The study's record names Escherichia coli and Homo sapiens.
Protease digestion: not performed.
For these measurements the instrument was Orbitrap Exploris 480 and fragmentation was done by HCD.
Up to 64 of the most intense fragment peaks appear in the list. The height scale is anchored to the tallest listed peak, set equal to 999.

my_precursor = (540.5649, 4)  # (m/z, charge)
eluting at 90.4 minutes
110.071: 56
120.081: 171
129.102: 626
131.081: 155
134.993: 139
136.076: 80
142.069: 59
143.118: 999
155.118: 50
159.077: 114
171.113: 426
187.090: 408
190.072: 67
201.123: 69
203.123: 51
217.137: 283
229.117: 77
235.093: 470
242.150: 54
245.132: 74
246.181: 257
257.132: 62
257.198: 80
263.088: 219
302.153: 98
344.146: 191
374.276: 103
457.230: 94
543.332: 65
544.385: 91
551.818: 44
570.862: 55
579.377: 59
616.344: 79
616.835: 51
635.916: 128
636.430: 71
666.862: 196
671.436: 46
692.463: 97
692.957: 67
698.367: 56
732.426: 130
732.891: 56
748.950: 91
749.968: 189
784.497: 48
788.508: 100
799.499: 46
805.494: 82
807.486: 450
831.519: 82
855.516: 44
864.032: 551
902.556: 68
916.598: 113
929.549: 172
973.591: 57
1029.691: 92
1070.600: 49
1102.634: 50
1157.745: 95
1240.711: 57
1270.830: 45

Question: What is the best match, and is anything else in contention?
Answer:
1. AVMMLDDLLQLKMIGIKKV (0.99)

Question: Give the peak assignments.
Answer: 143.118 = a2 | 864.032 = y15(2+) | 235.093 = internal MM-CO | 807.486 = y14(2+) | 171.113 = b2 | 217.137 = internal ML-CO | 246.181 = y2 | 263.088 = internal MM | 344.146 = internal LDD | 749.968 = y13(2+) | 929.549 = y16(2+) | 635.916 = y11(2+) | 916.598 = y8 | 374.276 = y3 | 788.508 = y7 | 302.153 = b3 | 692.463 = y12(2+) | 1157.745 = y10 | 457.230 = internal LDDL | 1029.691 = y9 | 544.385 = y5 | 257.198 = internal KK | 229.117 = internal LD | 245.132 = internal ML | 201.123 = internal LD-CO | 579.377 = y10(2+) | 570.862 = y10-NH3(2+) | 242.150 = internal LQ | 1270.830 = y11 | 855.516 = y15-NH3(2+)

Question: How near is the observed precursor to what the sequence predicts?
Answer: The calculated value is m/z 540.5646, and the resulting error is +0.6 ppm.

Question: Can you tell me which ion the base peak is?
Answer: The peak at m/z 143.118 belongs to a2, i.e. the first 2 residues (AV), charge 1+, minus CO.

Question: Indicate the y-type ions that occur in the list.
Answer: y2, y3, y5, y7, y8, y9, y10, y11, y12, y13, y14, y15 and y16.